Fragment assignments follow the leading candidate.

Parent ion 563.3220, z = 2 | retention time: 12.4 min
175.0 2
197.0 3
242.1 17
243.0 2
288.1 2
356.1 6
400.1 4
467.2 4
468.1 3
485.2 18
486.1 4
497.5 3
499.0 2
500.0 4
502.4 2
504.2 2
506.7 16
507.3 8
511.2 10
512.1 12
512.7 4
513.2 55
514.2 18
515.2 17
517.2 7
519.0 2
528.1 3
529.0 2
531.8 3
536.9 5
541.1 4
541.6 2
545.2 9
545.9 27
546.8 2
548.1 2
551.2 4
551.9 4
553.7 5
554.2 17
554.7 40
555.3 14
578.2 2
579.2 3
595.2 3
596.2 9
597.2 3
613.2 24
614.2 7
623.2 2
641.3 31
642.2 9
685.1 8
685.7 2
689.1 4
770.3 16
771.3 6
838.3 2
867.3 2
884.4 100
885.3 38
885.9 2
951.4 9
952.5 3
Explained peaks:
485.2	y4
613.2	y5
884.4	y7
242.1	b2
513.2	b4
641.3	b5
467.2	y4-H2O
595.2	y5-H2O
596.2	y5-NH3
623.2	b5-H2O
554.7	prec-H2O++
486.1	y4 isotope
514.2	b4 isotope
597.2	y5-NH3 isotope
614.2	y5 isotope
642.2	b5 isotope
885.3	y7 isotope
What it could be:
1. QIRDQQPLK | 70%
Neutral mass: 1124.629 Da

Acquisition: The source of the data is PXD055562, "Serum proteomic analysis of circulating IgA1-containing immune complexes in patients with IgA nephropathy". Material from Homo sapiens was analysed. The digesting enzyme was trypsin. The mass spectrometer used for acquisition was LTQ Orbitrap Velos. The fragment scans are low resolution (about ±0.5 m/z).